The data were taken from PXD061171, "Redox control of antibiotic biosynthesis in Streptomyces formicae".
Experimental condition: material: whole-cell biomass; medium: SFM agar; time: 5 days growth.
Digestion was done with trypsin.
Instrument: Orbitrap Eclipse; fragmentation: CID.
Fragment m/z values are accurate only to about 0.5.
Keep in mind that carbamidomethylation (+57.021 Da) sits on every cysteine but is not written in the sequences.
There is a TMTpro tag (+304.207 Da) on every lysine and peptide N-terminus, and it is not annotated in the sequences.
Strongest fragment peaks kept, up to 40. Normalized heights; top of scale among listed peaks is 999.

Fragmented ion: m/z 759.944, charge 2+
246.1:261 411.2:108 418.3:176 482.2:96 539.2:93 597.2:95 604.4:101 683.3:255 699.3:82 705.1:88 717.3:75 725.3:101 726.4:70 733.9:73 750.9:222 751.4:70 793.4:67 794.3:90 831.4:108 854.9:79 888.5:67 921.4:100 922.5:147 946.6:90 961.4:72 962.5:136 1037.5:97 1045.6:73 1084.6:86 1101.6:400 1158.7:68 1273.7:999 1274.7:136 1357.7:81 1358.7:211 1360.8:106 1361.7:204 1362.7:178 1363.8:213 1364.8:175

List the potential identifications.
IGELTQVLDAR, probability 0.99

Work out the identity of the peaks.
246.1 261 y2
411.2 108 ?
418.3 176 b1
482.2 96 ?
539.2 93 ?
597.2 95 ?
604.4 101 b3
683.3 255 ?
699.3 82 b4-H2O
705.1 88 ?
717.3 75 b4
725.3 101 ?
726.4 70 ?
733.9 73 ?
750.9 222 precursor-H2O++
751.4 70 ?
793.4 67 ?
794.3 90 ?
831.4 108 ?
854.9 79 ?
888.5 67 ?
921.4 100 ?
922.5 147 ?
946.6 90 b6
961.4 72 ?
962.5 136 ?
1037.5 97 ?
1045.6 73 b7
1084.6 86 y10-NH3
1101.6 400 y10
1158.7 68 b8
1273.7 999 b9
1274.7 136 b9 iso1
1357.7 81 ?
1358.7 211 ?
1360.8 106 ?
1361.7 204 ?
1362.7 178 ?
1363.8 213 ?
1364.8 175 ?